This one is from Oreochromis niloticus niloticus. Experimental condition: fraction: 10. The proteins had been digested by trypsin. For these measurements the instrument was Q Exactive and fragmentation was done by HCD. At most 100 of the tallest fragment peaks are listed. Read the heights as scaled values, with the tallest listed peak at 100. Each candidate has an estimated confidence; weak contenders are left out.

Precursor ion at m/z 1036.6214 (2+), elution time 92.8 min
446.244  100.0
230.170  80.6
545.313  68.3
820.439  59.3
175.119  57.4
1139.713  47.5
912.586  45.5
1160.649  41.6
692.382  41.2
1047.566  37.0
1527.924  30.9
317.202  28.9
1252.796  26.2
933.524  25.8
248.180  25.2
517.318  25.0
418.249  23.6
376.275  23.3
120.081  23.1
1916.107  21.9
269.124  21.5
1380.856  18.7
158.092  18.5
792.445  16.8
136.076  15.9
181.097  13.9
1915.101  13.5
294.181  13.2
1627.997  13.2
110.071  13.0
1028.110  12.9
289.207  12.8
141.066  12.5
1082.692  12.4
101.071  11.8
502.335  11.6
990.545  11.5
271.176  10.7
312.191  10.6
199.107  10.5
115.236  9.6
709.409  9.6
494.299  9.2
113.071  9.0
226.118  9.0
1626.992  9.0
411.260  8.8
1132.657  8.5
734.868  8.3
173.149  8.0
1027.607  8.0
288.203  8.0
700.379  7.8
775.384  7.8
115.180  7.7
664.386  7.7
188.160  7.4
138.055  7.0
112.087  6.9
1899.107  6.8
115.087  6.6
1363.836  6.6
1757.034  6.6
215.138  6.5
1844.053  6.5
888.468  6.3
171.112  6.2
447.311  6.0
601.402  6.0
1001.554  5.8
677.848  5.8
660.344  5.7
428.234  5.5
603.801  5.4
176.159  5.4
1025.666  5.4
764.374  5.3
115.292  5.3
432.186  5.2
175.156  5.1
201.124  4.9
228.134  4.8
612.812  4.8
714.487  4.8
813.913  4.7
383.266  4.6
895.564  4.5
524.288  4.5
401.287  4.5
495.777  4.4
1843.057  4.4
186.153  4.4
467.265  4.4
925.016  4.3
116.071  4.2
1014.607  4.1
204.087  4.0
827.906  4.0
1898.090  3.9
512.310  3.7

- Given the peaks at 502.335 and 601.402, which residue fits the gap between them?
  Between the peaks lies a gap of 99.067, matching valine (V), for which the residue mass is 99.068.

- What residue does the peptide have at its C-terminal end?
  It is arginine (R).

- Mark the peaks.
  175.119 is y1+ | 288.203 is y2+ | 401.287 is y3+ | 502.335 is y4+ | 601.402 is y5+ | 714.487 is y6+ | 912.586 is y8+ | 1025.666 is y9+ | 1082.692 is y10+ | 1139.713 is y11+ | 1252.796 is y12+ | 1380.856 is y13+ | 1527.924 is y14+ | 1626.992 is y15+ | 317.202 is b1+ | 446.244 is b2+ | 545.313 is b3+ | 692.382 is b4+ | 820.439 is b5+ | 933.524 is b6+ | 990.545 is b7+ | 1047.566 is b8+ | 1160.649 is b9+ | 158.092 is y1-NH3+ | 271.176 is y2-NH3+ | 895.564 is y8-NH3+ | 1363.836 is y13-NH3+ | 428.234 is b2-H2O+ | 289.207 is a1+ | 418.249 is a2+ | 517.318 is a3+ | 664.386 is a4+ | 792.445 is a5+ | 1132.657 is a9+ | 1027.607 is p-H2O++ | 1028.110 is p-NH3++ | 171.112 is int LG | 181.097 is int PT-H2O | 199.107 is int PT | 201.124 is int VT | 215.138 is int TL | 228.134 is int LGG | 294.181 is int IPT-H2O | 312.191 is int IPT | 411.260 is int PTLV | 512.310 is int PTLVT | 101.071 is imm Q | 112.087 is imm R-NH3 | 120.081 is imm F | 230.170 is whole tag | 1627.997 is y15+ iso1

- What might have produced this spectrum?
  1. (+229.16)-SEVFQLGGIPTLVTLLR, firm

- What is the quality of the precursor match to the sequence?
  With a calculated m/z of 1036.6195, the error comes to +1.8 ppm.

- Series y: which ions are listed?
  y1, y2, y3, y4, y5, y6, y8, y9, y10, y11, y12, y13, y14 and y15.

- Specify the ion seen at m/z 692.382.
  The signal at m/z 692.382 corresponds to b4+, namely the first 4 residues (SEVF), charge 1+.